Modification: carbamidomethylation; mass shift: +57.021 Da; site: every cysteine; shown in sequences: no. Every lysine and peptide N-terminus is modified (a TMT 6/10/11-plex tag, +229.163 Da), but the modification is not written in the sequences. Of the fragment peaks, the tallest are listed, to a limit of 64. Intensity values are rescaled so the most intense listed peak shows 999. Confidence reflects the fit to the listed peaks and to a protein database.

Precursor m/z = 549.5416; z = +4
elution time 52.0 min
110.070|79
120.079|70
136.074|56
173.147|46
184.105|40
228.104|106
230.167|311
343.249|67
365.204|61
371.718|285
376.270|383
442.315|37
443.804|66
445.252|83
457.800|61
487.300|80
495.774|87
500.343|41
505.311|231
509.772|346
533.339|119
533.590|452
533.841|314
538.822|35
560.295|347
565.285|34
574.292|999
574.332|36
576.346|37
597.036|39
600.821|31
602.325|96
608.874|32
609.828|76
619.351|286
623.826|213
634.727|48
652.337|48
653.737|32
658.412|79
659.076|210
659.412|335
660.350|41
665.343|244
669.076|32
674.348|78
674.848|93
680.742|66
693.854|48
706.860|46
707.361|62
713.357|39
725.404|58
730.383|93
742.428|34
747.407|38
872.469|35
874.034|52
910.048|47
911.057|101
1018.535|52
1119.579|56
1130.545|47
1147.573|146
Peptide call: LRQDFEEVTTQNEK
P(correct): 0.99
Modifications: only the fixed ones; Precursor error: -11.9 ppm; Matched intensity: 57%; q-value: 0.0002; From protein: E3 ubiquitin-protein ligase BRE1A (Rnf20, Q5DTM8); Order taken from the database: R2-D4
Annotation:
110.070|79 ?
120.079|70 immonium F
136.074|56 ?
173.147|46 ?
184.105|40 ?
228.104|106 ?
230.167|311 whole tag
343.249|67 b1
365.204|61 y4-H2O²⁺
371.718|285 b4²⁺
376.270|383 y1
442.315|37 ?
443.804|66 ?
445.252|83 b5²⁺
457.800|61 ?
487.300|80 y2-H2O
495.774|87 ?
500.343|41 ?
505.311|231 y2
509.772|346 b6²⁺
533.339|119 ?
533.590|452 ?
533.841|314 ?
538.822|35 ?
560.295|347 ?
565.285|34 b7-H2O²⁺
574.292|999 b7²⁺
574.332|36 ?
576.346|37 ?
597.036|39 ?
600.821|31 ?
602.325|96 y3-NH3
608.874|32 ?
609.828|76 ?
619.351|286 y3
623.826|213 b8²⁺
634.727|48 ?
652.337|48 ?
653.737|32 ?
658.412|79 ?
659.076|210 ?
659.412|335 ?
660.350|41 ?
665.343|244 b9-H2O²⁺
669.076|32 ?
674.348|78 b9²⁺
674.848|93 b9²⁺ 13C
680.742|66 ?
693.854|48 ?
706.860|46 ?
707.361|62 ?
713.357|39 ?
725.404|58 b4-NH3
730.383|93 y4-NH3
742.428|34 b4
747.407|38 y4
872.469|35 b5-NH3
874.034|52 ?
910.048|47 ?
911.057|101 ?
1018.535|52 b6
1119.579|56 a7
1130.545|47 b7-NH3
1147.573|146 b7

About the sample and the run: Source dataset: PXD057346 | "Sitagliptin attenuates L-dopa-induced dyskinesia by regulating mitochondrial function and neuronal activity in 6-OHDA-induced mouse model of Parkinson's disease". The sample was taken from Mus musculus. Sample conditions: run type: fraction series; material: striatum; mixed conditions: vehicle + L-dopa and sitagliptin + L-dopa; fraction: fraction 09. Proteins were cut into peptides with trypsin. Mass spectrometer: Orbitrap Exploris 240. Fragmentation method: HCD.